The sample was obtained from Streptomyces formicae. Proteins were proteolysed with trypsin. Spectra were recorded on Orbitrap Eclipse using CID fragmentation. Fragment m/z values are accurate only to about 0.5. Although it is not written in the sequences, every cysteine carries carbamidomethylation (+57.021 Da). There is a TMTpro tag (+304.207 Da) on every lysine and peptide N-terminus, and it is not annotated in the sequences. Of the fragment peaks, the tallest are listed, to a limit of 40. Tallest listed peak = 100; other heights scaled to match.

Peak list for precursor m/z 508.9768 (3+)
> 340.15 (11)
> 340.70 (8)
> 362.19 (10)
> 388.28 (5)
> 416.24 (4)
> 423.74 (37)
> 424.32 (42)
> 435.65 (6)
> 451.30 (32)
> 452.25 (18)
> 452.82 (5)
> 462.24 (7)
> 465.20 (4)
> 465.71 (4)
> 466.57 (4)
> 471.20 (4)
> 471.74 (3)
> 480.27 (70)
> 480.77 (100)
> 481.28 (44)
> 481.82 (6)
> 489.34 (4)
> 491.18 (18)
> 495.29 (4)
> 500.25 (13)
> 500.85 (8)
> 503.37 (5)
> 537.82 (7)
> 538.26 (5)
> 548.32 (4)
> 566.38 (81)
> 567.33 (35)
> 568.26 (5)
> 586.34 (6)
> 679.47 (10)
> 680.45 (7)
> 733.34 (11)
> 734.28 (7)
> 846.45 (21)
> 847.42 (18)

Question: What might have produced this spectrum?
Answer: AIEDLLDK
Match probability: 0.99

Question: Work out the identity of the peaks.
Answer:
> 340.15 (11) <y3^2>
> 340.70 (8) <?>
> 362.19 (10) <?>
> 388.28 (5) <?>
> 416.24 (4) <?>
> 423.74 (37) <b5^2>
> 424.32 (42) <?>
> 435.65 (6) <?>
> 451.30 (32) <y1>
> 452.25 (18) <?>
> 452.82 (5) <?>
> 462.24 (7) <?>
> 465.20 (4) <?>
> 465.71 (4) <?>
> 466.57 (4) <?>
> 471.20 (4) <?>
> 471.74 (3) <?>
> 480.27 (70) <?>
> 480.77 (100) <b6^2>
> 481.28 (44) <?>
> 481.82 (6) <?>
> 489.34 (4) <b2>
> 491.18 (18) <?>
> 495.29 (4) <?>
> 500.25 (13) <?>
> 500.85 (8) <?>
> 503.37 (5) <?>
> 537.82 (7) <b7^2>
> 538.26 (5) <?>
> 548.32 (4) <y2-H2O>
> 566.38 (81) <y2>
> 567.33 (35) <y2 isotope>
> 568.26 (5) <?>
> 586.34 (6) <?>
> 679.47 (10) <y3>
> 680.45 (7) <?>
> 733.34 (11) <b4>
> 734.28 (7) <?>
> 846.45 (21) <b5>
> 847.42 (18) <?>

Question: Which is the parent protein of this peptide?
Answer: Ribosome-binding factor A (rbfA, A0A291QGN7), residues 105 to 112.